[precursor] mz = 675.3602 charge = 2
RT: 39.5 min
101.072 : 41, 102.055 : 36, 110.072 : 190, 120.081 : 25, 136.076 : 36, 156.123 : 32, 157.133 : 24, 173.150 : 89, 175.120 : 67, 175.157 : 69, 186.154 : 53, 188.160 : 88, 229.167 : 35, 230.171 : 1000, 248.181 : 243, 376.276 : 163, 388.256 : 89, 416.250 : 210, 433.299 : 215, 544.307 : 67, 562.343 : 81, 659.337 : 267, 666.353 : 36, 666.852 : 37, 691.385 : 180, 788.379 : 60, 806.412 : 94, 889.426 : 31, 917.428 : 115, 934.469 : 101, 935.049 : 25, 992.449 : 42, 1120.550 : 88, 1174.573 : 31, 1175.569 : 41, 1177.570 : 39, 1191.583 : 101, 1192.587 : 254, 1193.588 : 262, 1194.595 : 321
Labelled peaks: 376.276: y1 | 433.299: y2 | 562.343: y3 | 691.385: y4 | 806.412: y5 | 934.469: y6 | 416.250: b1 | 544.307: b2 | 659.337: b3 | 788.379: b4 | 917.428: b5 | 388.256: a1 | 889.426: a5 | 666.353: precursor-H2O^2 | 666.852: precursor-NH3^2 | 101.072: imm(Q) | 102.055: imm(E) | 230.171: cleaved tag
Candidate: (+229.16)-WQDEEGK(+229.16), probability 99%
Monoisotopic mass: 1348.7029 Da
Precursor error: +2.2 ppm
Share of listed intensity explained: 57%
Bonds covered: 6 of 6
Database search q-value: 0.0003
From protein: Large ribosomal subunit protein uL3 (RPL3, A0A669EXP8)
Species: Oreochromis niloticus
Order not shown by the fragments: none

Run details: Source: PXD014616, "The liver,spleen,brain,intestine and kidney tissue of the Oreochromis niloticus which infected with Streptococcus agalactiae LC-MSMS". The sample was obtained from Oreochromis niloticus niloticus. The sample: fraction: 5. Protein cleavage by trypsin. Instrument and fragmentation method: Q Exactive, HCD.